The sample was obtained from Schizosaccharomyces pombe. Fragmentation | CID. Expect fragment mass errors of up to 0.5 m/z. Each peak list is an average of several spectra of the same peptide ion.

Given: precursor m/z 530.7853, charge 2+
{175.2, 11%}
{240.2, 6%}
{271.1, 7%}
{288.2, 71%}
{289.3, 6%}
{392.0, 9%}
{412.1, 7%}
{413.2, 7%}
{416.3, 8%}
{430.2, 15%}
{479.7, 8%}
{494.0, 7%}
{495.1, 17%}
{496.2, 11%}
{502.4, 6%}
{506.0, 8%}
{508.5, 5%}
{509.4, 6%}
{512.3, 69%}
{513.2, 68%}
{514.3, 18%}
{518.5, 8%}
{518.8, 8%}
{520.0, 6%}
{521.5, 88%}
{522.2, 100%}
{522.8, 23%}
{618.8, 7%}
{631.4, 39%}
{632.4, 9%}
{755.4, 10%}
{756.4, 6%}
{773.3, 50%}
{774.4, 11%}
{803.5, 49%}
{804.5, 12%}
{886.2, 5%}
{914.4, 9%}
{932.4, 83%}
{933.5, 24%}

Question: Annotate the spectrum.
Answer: 175.2 y1 | 240.2 b2-18 | 271.1 y2-17 | 288.2 y2 | 412.1 b4-18 | 413.2 b4-17 | 430.2 b4 | 522.2 parent-18^2 | 631.4 y5 | 632.4 y5 isotope | 755.4 b7-18 | 773.3 b7 | 774.4 b7 isotope | 803.5 y7 | 804.5 y7 isotope | 914.4 y8-18 | 932.4 y8 | 933.5 y8 isotope

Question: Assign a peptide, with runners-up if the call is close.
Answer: KEGDTIELR, 99%

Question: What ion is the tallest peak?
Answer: The m/z 522.2 peak is parent-18^2, meaning the whole peptide after loss of water.

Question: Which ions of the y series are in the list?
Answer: y1, y2, y5, y7 and y8.

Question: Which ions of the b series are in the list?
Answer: b4 and b7.